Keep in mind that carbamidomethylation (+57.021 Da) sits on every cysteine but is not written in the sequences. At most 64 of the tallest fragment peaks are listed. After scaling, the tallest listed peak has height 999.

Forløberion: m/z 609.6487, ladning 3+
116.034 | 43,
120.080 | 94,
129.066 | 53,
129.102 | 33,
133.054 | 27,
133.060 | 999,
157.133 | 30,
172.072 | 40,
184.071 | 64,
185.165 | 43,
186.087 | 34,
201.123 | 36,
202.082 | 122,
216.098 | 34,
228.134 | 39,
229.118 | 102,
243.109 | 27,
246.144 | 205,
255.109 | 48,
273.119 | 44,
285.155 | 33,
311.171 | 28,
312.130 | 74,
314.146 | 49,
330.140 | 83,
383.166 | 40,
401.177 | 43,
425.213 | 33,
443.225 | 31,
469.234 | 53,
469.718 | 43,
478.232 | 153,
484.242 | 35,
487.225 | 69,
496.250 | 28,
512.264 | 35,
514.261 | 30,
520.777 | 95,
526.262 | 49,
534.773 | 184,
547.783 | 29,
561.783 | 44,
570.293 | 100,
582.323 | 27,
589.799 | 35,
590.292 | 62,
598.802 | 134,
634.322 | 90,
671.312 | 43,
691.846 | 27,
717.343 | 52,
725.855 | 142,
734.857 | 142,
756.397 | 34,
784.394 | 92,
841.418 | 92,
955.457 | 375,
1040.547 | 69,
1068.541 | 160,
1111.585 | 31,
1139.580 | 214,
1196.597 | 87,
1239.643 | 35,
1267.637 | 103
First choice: TNDRPSIGNLAGANSLLN
Confidence: 0.99
Modified residues: none; Theoretical neutral mass: 1825.9282 Da; Precursor error: -2.2 ppm; Share of listed intensity explained: 84%; Cleavages seen: 13 of 17; Neutral mass: 1825.924 Da; Termini: one end was not made by the enzyme
Fragment annotation: 133.060 -> y_1, 246.144 -> y_2, 216.098 -> b_2, 487.225 -> b_4, 671.312 -> b_6, 784.394 -> b_7, 841.418 -> b_8, 955.457 -> b_9, 478.232 -> b_9++, 1068.541 -> b_10, 534.773 -> b_10++, 1139.580 -> b_11, 570.293 -> b_11++, 1196.597 -> b_12, 598.802 -> b_12++, 1267.637 -> b_13, 634.322 -> b_13++, 734.857 -> b_15++, 116.034 -> y_1-NH3, 228.134 -> y_2-H2O, 229.118 -> y_2-NH3, 469.718 -> b_9-NH3++, 526.262 -> b_10-NH3++, 561.783 -> b_11-NH3++, 589.799 -> b_12-H2O++, 590.292 -> b_12-NH3++, 725.855 -> b_15-H2O++, 756.397 -> a_7, 1040.547 -> a_10, 1111.585 -> a_11, 1239.643 -> a_13, 129.066 -> int. AG, 172.072 -> int. GN, 184.071 -> int. NS-H2O, 186.087 -> int. AN, 201.123 -> int. SI, 202.082 -> int. NS, 243.109 -> int. GAN, 255.109 -> int. ANS-H2O, 273.119 -> int. ANS, 285.155 -> int. IGN, 314.146 -> int. AGAN, 330.140 -> int. GANS, 582.323 -> int. PSIGNL

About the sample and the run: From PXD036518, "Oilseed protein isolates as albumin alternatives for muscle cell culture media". Conditions of this sample: organism: Glycine max; material: soybean protein isolate; extract: alkaline extraction, acid precipitation, soluble at pH 7.2, ultrafiltration 3 kDa. Protease used: trypsin. Precursors were fragmented using HCD; instrument: Orbitrap Exploris 480.